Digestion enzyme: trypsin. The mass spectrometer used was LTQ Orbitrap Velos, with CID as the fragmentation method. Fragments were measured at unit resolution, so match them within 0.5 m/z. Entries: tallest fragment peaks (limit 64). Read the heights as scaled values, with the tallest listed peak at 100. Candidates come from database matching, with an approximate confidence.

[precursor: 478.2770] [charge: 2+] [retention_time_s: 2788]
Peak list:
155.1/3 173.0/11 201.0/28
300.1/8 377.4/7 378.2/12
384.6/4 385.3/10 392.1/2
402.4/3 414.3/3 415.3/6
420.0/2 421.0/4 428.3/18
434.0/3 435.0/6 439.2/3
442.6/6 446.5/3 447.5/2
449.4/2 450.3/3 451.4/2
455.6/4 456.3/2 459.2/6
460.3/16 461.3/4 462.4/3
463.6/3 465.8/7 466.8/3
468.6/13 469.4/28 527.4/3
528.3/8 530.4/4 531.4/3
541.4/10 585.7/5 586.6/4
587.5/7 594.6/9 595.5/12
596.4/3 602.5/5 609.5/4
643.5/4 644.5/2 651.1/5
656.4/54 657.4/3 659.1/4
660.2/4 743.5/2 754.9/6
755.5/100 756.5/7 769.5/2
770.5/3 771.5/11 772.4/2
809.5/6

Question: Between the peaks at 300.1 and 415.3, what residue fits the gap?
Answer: The residue mass of aspartate (D) is 115.0, which matches the gap of 115.2.

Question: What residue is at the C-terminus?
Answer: Residue: lysine (K).

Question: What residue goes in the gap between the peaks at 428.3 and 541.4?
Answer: For a gap of 113.1, the match is leucine or isoleucine (L/I), with residue mass 113.1.

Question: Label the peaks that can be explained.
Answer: 428.3: y4; 541.4: y5 +L; 656.4: y6 +D; 755.5: y7 +V; 378.2: y7^2; 201.0: b2 +AE; 300.1: b3 +V; 415.3: b4 +D; 528.3: b5 +L; 809.5: b8 +PAI; 173.0: a2; 469.4: p-H2O^2; 657.4: y6 isotope; 756.5: y7 isotope

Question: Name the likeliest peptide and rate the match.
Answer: AEVDLPAIK 99%